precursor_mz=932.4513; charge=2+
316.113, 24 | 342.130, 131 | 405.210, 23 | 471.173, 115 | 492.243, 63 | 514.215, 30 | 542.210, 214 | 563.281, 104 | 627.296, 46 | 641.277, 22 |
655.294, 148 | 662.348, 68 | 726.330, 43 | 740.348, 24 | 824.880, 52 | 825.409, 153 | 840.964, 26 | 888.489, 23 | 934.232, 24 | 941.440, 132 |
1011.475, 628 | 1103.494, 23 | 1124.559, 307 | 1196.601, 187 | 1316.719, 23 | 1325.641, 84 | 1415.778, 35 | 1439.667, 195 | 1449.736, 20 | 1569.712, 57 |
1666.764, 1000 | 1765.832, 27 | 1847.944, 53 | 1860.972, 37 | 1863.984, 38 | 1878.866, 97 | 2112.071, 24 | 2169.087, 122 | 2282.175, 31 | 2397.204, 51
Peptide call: VVPEDEAIADYVASTER, almost certain
Mods: none; Formula: C80H126N20O31; Calculated mass: 1862.8898 Da; Matched intensity: 49%; Bonds covered: 8 of 16; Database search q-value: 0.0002; Source protein: Dihydroorotate dehydrogenase (quinone) (pyrD, A0ABY3ZBJ7); Protein's organism: Streptomyces rimosus; Stretches of unproven order: V1-E4, D5-A7, A9-D10, T15-R17
Marked peaks: 1011.475 y9 | 1124.559 y10 | 542.210 int. PEDEA | 1439.667 y13 | 825.409 y7 | 655.294 int. PEDEAI | 342.130 int. PED | 471.173 int. PEDE | 563.281 y5 | 662.348 y6 | 492.243 y4 | 316.113 int. DEA | 740.348 b7 | 405.210 y3

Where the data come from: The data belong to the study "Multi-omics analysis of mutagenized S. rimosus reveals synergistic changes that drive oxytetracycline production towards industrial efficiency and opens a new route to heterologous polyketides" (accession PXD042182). Derived from Streptomyces rimosus subsp. rimosus. Recorded for this sample: material: cells. The peptides come from proteins digested with trypsin. Measured on Q Exactive HF. Where isotope peaks gave a fragment's charge, it was converted to its singly charged m/z.